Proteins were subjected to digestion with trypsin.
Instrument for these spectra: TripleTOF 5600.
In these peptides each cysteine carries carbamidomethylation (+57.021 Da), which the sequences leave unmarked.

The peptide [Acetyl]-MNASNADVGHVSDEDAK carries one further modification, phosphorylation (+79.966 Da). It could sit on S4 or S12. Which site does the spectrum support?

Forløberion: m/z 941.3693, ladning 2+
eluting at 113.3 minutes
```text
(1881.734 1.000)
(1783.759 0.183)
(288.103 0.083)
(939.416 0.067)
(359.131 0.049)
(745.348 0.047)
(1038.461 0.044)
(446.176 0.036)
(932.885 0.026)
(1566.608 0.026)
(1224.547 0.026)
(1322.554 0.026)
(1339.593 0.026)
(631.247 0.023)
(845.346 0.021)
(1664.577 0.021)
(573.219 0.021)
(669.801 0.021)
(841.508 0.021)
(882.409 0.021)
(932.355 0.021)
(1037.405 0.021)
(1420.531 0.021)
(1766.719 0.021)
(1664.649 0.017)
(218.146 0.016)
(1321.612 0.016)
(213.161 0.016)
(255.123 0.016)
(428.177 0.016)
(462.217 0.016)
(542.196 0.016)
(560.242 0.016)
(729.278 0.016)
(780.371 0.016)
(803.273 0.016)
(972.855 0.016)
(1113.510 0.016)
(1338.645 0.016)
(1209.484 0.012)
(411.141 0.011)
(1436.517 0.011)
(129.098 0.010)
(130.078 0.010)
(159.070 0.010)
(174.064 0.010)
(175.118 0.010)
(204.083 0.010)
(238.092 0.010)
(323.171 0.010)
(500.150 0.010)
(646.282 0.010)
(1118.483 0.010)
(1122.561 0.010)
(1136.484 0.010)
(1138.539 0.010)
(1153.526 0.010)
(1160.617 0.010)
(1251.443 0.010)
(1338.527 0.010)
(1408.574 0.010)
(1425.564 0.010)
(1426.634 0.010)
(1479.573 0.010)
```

The ion evidence from b4 at 446.176, b6 at 631.247 and b8 at 845.346 matches a modified S12 and not a modification on S4. Result: site S12, [Acetyl]-MNASNADVGHVS[Phospho]DEDAK.

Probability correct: 99%
Fragment annotation: 218.146 y2; 462.217 y4; 1037.405 y9; 1136.484 y10; 288.103 b2; 446.176 b4; 631.247 b6; 845.346 b8; 1420.531 b13; 1664.577 b15; 745.348 y7-H3PO4; 882.409 y8-H3PO4; 939.416 y9-H3PO4; 1153.526 y11-H3PO4; 1224.547 y12-H3PO4; 669.801 y13-H3PO4^2; 542.196 b5-H2O; 1322.554 b13-H3PO4; 1566.608 b15-H3PO4; 932.355 precursor-H2O^2; 1881.734 precursor